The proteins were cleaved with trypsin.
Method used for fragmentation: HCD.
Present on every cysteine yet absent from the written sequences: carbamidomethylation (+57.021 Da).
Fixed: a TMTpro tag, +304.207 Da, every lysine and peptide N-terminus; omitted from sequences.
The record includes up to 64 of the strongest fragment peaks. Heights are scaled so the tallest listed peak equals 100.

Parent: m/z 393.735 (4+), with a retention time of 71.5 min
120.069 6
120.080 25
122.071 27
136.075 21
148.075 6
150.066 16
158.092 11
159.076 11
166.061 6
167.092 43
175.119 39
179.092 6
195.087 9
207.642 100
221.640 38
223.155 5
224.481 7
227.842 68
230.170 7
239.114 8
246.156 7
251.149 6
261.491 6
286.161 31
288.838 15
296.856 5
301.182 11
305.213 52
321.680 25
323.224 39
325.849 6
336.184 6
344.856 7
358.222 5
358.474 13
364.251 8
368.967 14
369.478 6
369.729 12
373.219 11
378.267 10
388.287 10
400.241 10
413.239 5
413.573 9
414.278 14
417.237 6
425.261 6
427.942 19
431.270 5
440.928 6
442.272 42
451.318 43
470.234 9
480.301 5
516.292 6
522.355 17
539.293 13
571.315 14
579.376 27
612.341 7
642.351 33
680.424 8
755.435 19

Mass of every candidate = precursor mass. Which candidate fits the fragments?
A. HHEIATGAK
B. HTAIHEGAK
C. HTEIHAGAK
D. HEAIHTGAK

Candidate D: HEAIHTGAK. Series b and y, matched ions: 6 for A, 6 for B, 5 for C and 11 for D.

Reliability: confident, 99%
Fragment assignments: 221.640 -> b1++; 286.161 -> b2++; 305.213 -> tag ion; 321.680 -> b3++; 400.241 -> y5-H2O++; 414.278 -> a1; 442.272 -> b1; 451.318 -> y1; 522.355 -> y2; 571.315 -> b2; 579.376 -> y3; 642.351 -> b3; 680.424 -> y4; 755.435 -> b4